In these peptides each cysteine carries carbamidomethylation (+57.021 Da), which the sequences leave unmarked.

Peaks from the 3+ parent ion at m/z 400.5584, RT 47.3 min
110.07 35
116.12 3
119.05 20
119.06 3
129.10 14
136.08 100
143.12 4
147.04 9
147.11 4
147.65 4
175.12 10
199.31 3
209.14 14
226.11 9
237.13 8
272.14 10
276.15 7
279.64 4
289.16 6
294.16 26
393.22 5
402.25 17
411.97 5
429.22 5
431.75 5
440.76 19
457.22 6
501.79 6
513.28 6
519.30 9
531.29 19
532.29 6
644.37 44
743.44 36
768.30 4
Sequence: YGVHVLEINR (99%)
Calculated monoisotopic mass: 1198.6459 Da; Precursor mass error: +6.3 ppm; Explained intensity: 75%; Backbone bonds with an ion: 7 of 9; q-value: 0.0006; Stretches of unproven order: Y1-V3
Fragment ions:
| m/z | ion |
|---|---|
| 136.08 | imm. Y |
| 644.37 | y5 |
| 743.44 | y6 |
| 110.07 | imm. H |
| 294.16 | GVH internal |
| 531.29 | y4 |
| 440.76 | y7 2+ |
| 402.25 | y3 |
| 209.14 | VH-CO internal |
| 175.12 | y1 |
| 272.14 | y2-NH3 |
| 237.13 | VH internal |
| 513.28 | b9 2+ |
| 289.16 | y2 |
| 457.22 | b4 |
| 429.22 | a4 |
| 431.75 | y7-H2O 2+ |

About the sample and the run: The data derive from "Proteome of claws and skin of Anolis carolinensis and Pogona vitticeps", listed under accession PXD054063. The study's record names Anolis carolinensis and Pogona vitticeps. Recorded for this sample: material: back skin. enzyme=trypsin. Spectra from Orbitrap Exploris 480, fragmentation method HCD.